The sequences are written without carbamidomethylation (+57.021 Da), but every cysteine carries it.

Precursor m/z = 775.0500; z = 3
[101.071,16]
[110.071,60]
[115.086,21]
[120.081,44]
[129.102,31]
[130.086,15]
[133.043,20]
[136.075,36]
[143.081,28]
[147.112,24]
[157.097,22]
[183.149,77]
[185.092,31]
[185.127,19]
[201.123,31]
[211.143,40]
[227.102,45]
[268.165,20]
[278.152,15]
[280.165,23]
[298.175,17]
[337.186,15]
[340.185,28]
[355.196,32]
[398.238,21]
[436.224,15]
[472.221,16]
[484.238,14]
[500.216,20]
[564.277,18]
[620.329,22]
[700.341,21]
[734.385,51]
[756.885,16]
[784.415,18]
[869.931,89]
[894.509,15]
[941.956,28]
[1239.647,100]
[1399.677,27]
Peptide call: AASPLGSPELCPSALHGLSQAMK as its M+1 isotope
Certainty: probable
Next best: -
Calculated monoisotopic mass: 2321.1508 Da | Bond coverage: 11 of 22 | Protein match: Focadhesin (FOCAD, Q5VW36) | Location: 1496-1518 | Taxon: Homo sapiens | Order taken from the database: S3-L5, G6-S7, P8-E9, P12-L15, G17-L18, S19-A21
Labelled peaks: 101.071 is imm. Q, 110.071 is imm. H, 115.086 is a2, 129.102 is y1-H2O, 130.086 is y1-NH3, 133.043 is imm. C(cam), 143.081 is b2, 147.112 is y1, 157.097 is internal SP-CO, 183.149 is internal PL-CO, 185.092 is internal SP, 185.127 is internal AL, 201.123 is internal LS, 211.143 is internal PL, 227.102 is internal PE, 268.165 is internal PLG, 278.152 is y2, 280.165 is internal SPL-H2O, 298.175 is internal SPL, 340.185 is internal PEL, 355.196 is internal SPLG, 436.224 is y8++, 500.216 is internal PELC, 564.277 is y5, 620.329 is y12++, 700.341 is y13++, 734.385 is y7, 756.885 is y14++, 869.931 is y16++, 941.956 is y18++, 1239.647 is y12, 1399.677 is y13

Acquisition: The specimen is from Homo sapiens. Conditions of this sample: strain: HEK293; material: cells; extract: total proteome; method: SILAC labelling; fraction: 12. Proteolysis: trypsin. Method used for fragmentation: HCD.